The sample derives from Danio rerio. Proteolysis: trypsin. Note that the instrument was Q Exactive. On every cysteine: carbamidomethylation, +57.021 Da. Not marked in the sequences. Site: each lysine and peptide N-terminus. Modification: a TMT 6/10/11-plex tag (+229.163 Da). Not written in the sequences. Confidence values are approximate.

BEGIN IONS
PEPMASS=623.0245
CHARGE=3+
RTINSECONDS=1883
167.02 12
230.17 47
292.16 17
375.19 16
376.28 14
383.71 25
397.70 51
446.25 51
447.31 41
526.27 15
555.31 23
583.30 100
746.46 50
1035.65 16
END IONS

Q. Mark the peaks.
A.
376.28 y1
447.31 y2
746.46 y5
446.25 b2
583.30 b3
292.16 b3++
397.70 b5++
555.31 a3
230.17 intact tag

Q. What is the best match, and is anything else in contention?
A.
#1 SEHPNLTIGEIAK (0.99)

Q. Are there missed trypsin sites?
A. No.

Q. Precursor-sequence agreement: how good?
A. The error is -5.3 ppm, given a calculated m/z of 623.0278.